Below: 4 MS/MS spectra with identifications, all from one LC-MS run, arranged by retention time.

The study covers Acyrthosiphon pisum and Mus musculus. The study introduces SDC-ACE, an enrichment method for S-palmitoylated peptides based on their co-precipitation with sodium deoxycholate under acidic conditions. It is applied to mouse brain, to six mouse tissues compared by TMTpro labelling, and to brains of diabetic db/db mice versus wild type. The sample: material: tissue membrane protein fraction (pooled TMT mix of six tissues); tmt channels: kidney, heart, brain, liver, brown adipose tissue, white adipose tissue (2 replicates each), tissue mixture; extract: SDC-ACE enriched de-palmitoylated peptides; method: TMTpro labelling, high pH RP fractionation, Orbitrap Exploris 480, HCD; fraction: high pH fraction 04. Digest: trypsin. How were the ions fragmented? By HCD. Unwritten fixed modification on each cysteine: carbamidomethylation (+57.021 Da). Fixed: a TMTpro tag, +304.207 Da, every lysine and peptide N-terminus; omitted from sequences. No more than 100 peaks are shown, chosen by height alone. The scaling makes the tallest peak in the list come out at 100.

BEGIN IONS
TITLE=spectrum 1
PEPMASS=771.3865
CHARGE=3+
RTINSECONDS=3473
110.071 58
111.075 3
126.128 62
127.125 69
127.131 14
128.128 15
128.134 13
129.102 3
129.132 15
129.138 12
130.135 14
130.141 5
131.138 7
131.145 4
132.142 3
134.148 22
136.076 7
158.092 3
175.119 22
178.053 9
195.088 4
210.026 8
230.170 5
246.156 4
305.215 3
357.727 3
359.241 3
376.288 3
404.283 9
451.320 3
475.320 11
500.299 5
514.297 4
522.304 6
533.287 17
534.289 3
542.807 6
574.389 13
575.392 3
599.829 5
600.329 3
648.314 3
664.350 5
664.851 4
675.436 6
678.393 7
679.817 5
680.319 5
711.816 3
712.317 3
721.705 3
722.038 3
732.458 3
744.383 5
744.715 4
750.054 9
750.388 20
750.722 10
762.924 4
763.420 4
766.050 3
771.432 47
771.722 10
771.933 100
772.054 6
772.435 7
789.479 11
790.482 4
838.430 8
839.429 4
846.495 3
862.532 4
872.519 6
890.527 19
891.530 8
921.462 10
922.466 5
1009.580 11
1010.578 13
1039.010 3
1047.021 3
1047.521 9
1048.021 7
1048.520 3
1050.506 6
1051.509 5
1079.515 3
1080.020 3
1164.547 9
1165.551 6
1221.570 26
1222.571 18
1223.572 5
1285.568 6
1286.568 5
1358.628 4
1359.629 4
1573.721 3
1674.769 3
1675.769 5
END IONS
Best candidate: VAVTGGTHGNEM(ox)CGVYLAR
Confidence: very strong
Alternative assignments: n/a
Share of listed intensity explained: 71%; Protein: N-acyl-aromatic-L-amino acid amidohydrolase (carboxylate-forming) (Acy3, Q91XE4); Precursor neutral mass: 2311.138 Da
Annotation:
175.119	y1 +R
246.156	y2 +A
359.241	y3 +L
522.304	y4 +Y
678.393	y6 +GV
838.430	y7 +C
1285.568	y11
711.816	y12++ +H
404.283	b1 +V
475.320	b2 +A
574.389	b3 +V
675.436	b4 +T
732.458	b5 +G
789.479	b6 +G
890.527	b7 +T
514.297	b8++ +H
542.807	b9++ +G
599.829	b10++ +N
664.350	b11++ +E
158.092	y1-NH3
921.462	y8-CH4SO
1050.506	y9-CH4SO
1164.547	y10-CH4SO
1221.570	y11-CH4SO
1358.628	y12-CH4SO
679.817	y12-CH4SO++
1573.721	y15-CH4SO
872.519	b7-H2O
1009.580	b8-H2O
1674.769	b14-NH3
376.288	a1
862.532	a7
750.054	p-CH4SO+++
195.088	HG internal
110.071	Imm-H
136.076	Imm-Y
305.215	cleaved tag
126.128	reporter
127.125	reporter
127.131	reporter
128.128	reporter
128.134	reporter
129.132	reporter
129.138	reporter
130.135	reporter
130.141	reporter
131.138	reporter
131.145	reporter
132.142	reporter
134.148	reporter
111.075	Imm-H isotope
575.392	b3 isotope
600.329	b10++ isotope
664.851	b11++ isotope
680.319	y12-CH4SO++ isotope
712.317	y12++ isotope
750.388	p-CH4SO+++ isotope
750.722	p-CH4SO+++ 2nd isotope
790.482	b6 isotope
839.429	y7 isotope
891.530	b7 isotope
922.466	y8-CH4SO isotope
1010.578	b8-H2O isotope
1051.509	y9-CH4SO isotope
1165.551	y10-CH4SO isotope
1222.571	y11-CH4SO isotope
1223.572	y11-CH4SO 2nd isotope
1286.568	y11 isotope
1359.629	y12-CH4SO isotope
1675.769	b14-NH3 isotope

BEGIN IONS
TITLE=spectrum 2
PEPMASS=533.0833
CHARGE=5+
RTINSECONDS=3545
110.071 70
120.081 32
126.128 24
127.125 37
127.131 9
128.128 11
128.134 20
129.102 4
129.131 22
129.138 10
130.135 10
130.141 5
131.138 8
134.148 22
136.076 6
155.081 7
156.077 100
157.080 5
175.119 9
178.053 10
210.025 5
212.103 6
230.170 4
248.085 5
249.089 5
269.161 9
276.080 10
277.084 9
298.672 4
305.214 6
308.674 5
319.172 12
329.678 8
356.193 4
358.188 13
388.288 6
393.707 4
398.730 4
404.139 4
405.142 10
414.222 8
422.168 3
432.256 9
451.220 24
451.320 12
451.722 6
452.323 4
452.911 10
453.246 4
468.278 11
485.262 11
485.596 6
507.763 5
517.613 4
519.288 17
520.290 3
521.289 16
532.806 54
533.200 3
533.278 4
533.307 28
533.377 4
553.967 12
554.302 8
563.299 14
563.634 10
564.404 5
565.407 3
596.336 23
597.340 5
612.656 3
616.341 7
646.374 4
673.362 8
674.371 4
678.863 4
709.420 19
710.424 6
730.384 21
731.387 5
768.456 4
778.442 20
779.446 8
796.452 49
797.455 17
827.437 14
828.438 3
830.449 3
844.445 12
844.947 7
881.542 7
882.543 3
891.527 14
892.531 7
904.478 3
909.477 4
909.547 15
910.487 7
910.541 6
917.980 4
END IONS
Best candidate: TDHGADIVSRPPHFPGGPSLGSR
Confidence: very strong
Alternative assignments: n/a
Share of listed intensity explained: 50%; Protein: Microtubule-associated protein (Map4, A0A0G2JG35); Precursor neutral mass: 2660.380 Da
Annotation:
175.119	y1 +R
319.172	y3 +GS
432.256	y4 +L
519.288	y5 +S
616.341	y6 +P
308.674	y6++
673.362	y7 +G
730.384	y8 +G
827.437	y9 +P
414.222	y9++
521.289	b2 +TD
329.678	b3++ +H
358.188	b4++ +G
393.707	b5++ +A
451.220	b6++ +D
507.763	b7++ +I
678.863	b10++ +VSR
452.911	b10+++
485.262	b11+++ +P
517.613	b12+++ +P
844.445	b13++ +H
563.299	b13+++
917.980	b14++ +F
155.081	PG internal
212.103	PGG internal
110.071	Imm-H
120.081	Imm-F
305.214	cleaved tag
126.128	reporter
127.125	reporter
127.131	reporter
128.128	reporter
128.134	reporter
129.131	reporter
129.138	reporter
130.135	reporter
130.141	reporter
131.138	reporter
134.148	reporter
451.722	b6++ isotope
453.246	b10+++ isotope
485.596	b11+++ isotope
520.290	y5 isotope
563.634	b13+++ isotope
674.371	y7 isotope
731.387	y8 isotope
828.438	y9 isotope
844.947	b13++ isotope

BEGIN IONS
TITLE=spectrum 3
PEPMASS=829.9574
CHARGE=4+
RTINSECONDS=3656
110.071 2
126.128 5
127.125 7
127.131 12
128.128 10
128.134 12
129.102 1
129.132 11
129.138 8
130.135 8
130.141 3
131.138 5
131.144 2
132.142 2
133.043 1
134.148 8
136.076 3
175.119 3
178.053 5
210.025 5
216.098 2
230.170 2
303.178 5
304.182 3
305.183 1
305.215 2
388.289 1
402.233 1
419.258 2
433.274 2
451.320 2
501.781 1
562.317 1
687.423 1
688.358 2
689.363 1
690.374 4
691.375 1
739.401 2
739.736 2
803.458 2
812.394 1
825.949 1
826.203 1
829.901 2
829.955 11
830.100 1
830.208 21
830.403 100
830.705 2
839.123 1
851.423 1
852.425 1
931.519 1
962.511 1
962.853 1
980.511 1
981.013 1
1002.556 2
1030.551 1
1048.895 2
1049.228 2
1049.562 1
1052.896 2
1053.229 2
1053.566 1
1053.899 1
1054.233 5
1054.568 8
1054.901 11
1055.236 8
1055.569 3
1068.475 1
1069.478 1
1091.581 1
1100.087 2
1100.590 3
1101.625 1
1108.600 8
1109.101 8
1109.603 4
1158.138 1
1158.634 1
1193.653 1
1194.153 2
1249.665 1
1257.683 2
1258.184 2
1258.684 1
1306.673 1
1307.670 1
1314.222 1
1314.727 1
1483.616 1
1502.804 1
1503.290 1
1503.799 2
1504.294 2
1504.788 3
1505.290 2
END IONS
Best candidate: QEQIQAVPIANCQAAREQLRQEK
Confidence: strong
Alternative assignments: n/a
Share of listed intensity explained: 45%; Protein: Plectin (Plec, Q9QXS1); Precursor neutral mass: 3315.800 Da
Annotation:
451.320	y1 +K
1108.600	y16++
739.401	y16+++
1158.138	y17++ +V
1193.653	y18++ +A
1257.683	y19++ +Q
1314.222	y20++ +I
433.274	b1 +Q
562.317	b2 +E
690.374	b3 +Q
803.458	b4 +I
931.519	b5 +Q
1002.556	b6 +A
1101.625	b7 +V
1100.087	y16-NH3++
829.955	p++++
133.043	Imm-C(cam)
305.215	cleaved tag
126.128	reporter
127.125	reporter
127.131	reporter
128.128	reporter
128.134	reporter
129.132	reporter
129.138	reporter
130.135	reporter
130.141	reporter
131.138	reporter
131.144	reporter
132.142	reporter
134.148	reporter
691.375	b3 isotope
739.736	y16+++ isotope
830.208	p++++ isotope
1100.590	y16-NH3++ isotope
1109.101	y16++ isotope
1109.603	y16++ 2nd isotope
1158.634	y17++ isotope
1194.153	y18++ isotope
1258.184	y19++ isotope
1258.684	y19++ 2nd isotope
1314.727	y20++ isotope

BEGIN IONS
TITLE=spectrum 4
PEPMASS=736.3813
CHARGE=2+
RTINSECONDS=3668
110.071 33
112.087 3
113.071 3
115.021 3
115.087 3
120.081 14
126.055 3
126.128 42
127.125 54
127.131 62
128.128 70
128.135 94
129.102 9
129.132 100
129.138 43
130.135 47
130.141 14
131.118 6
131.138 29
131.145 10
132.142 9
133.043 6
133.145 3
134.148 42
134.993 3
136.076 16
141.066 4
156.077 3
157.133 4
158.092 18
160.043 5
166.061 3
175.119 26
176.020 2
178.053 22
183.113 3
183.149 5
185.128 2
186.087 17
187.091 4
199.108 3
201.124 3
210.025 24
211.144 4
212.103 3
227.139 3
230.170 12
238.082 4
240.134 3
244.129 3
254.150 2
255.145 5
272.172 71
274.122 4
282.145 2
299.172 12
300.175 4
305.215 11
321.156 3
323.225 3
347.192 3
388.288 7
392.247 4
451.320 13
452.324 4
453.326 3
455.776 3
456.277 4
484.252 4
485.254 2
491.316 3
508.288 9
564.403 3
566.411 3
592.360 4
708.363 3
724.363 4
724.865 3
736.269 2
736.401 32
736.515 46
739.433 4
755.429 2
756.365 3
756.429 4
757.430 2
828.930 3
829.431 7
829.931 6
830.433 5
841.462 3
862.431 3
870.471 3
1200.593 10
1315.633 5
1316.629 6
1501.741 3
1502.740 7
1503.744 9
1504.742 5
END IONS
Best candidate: SVTFMGTGDPR
Confidence: very strong
Alternative assignments: n/a
Share of listed intensity explained: 63%; Protein: Ectonucleoside triphosphate diphosphohydrolase 3 (Entpd3, Q8BFW6); Precursor neutral mass: 1470.748 Da
Annotation:
175.119	y1 +R
272.172	y2 +P
392.247	b1 +S
491.316	b2 +V
592.360	b3 +T
739.433	b4 +F
870.471	b5 +M
1200.593	b9
158.092	y1-NH3
255.145	y2-NH3
112.087	Imm-R-NH3
120.081	Imm-F
305.215	cleaved tag
126.128	reporter
127.125	reporter
127.131	reporter
128.128	reporter
128.135	reporter
129.132	reporter
129.138	reporter
130.135	reporter
130.141	reporter
131.138	reporter
131.145	reporter
132.142	reporter
133.145	reporter
134.148	reporter